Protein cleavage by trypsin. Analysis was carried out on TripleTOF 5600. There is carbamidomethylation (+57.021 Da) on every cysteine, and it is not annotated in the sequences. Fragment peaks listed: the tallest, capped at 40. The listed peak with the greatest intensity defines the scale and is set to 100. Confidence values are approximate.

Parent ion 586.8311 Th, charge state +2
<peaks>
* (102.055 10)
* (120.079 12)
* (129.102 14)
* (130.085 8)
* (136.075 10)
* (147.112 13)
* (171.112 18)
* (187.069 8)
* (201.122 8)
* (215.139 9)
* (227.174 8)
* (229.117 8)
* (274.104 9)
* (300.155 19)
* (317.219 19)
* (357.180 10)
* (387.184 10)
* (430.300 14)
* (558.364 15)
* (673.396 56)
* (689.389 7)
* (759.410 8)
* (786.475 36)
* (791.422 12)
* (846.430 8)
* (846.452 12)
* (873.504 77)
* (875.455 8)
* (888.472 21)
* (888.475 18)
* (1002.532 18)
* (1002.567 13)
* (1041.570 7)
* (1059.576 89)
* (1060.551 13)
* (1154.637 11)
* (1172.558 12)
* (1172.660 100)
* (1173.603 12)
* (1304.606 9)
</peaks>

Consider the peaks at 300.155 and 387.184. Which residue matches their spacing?
The two peaks differ by 87.029; this matches serine (S), residue mass 87.032.

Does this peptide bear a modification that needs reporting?
No modification to report.

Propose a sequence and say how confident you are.
LGESLDQLGLK (confidence 99%)

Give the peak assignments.
mz,ion
147.112,y1
317.219,y3
430.300,y4
558.364,y5
673.396,y6
786.475,y7
873.504,y8
1002.532,y9
1059.576,y10
171.112,b2
300.155,b3
387.184,b4
129.102,y1-H2O
130.085,y1-NH3
1041.570,y10-H2O
201.122,internal SL
229.117,internal LD
274.104,internal GES
102.055,Imm-E

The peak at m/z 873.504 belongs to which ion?
The ion observed at m/z 873.504 is y8. It represents the last 8 residues (SLDQLGLK), charge 1+.

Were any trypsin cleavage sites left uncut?
No missed cleavages.

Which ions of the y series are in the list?
y1, y3, y4, y5, y6, y7, y8, y9 and y10.

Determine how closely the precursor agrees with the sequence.
The mass error is +2.4 ppm, as the calculated m/z is 586.8297.